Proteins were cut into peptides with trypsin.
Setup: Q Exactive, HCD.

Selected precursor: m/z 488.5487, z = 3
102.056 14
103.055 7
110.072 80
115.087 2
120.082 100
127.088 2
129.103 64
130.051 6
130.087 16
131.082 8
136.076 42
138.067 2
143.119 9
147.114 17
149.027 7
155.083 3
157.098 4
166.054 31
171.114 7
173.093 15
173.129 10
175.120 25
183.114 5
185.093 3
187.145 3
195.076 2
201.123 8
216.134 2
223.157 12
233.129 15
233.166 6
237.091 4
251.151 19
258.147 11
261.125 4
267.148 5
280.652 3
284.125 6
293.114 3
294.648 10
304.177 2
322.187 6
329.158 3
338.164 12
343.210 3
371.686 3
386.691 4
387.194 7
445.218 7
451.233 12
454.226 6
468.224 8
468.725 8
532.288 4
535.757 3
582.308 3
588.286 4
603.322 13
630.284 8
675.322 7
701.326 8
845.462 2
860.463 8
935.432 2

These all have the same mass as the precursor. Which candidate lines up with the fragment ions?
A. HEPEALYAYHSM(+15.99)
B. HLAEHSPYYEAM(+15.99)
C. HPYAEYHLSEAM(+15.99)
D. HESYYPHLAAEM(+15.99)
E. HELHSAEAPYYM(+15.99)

(B)
Counting the matched b and y ions gives 1 for A, 12 for B, 2 for C, 1 for D and 3 for E.

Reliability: 0.99
Fragment annotation: 102.056 Imm-E; 110.072 Imm-H; 136.076 Imm-Y; 166.054 y1; 173.093 y2-CH4SO; 223.157 a2; 237.091 y2; 251.151 b2; 294.648 b5++; 304.177 b3-H2O; 322.187 b3; 329.158 b6-H2O++; 338.164 b6++; 386.691 b7++; 451.233 b4; 468.224 b8++; 468.725 b8++ M+1; 588.286 b5; 675.322 b6; 935.432 b8